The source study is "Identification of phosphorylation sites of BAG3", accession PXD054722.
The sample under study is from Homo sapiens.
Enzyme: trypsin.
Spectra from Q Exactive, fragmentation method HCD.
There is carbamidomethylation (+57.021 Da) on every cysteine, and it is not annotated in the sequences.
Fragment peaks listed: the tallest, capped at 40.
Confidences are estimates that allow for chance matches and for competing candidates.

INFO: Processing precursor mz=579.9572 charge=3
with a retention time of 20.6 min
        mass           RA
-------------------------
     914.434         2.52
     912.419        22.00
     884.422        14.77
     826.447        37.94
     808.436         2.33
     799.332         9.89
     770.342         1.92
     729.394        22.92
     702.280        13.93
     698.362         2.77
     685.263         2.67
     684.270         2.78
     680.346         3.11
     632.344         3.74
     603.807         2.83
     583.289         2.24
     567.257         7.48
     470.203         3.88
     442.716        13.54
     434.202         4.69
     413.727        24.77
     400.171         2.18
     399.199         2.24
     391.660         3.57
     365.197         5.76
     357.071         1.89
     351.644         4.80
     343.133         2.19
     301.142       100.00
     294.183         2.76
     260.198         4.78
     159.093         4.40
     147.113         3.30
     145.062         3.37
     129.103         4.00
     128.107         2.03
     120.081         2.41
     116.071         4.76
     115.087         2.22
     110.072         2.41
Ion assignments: 129.103 = y(1)-H2O, 145.062 = b(2), 147.113 = y(1), 159.093 = W immonium, 260.198 = y(2), 343.133 = b(7)-NH3++, 351.644 = b(7)++, 365.197 = y(6)++, 391.660 = b(8)-NH3++, 400.171 = b(8)++, 413.727 = y(7)++, 470.203 = internal PGWE, 567.257 = internal PPGWE, 583.289 = internal PGWEI, 632.344 = y(5), 680.346 = internal PPGWEI, 684.270 = b(7)-H2O, 685.263 = b(7)-NH3, 702.280 = b(7), 729.394 = y(6), 799.332 = b(8), 808.436 = y(7)-H2O, 826.447 = y(7), 884.422 = a(9), 912.419 = b(9)
Top candidate: SGNGDRDPLPPGWEIK
Probability correct: 99%
Theoretical neutral mass: 1736.8482 Da | Backbone bonds with an ion: 8 of 15 | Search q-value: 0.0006 | Taxon: Homo sapiens | Measured neutral mass: 1736.850 Da | Order not fixed by the main ion series: S1-G2, N3-D7, G12-E14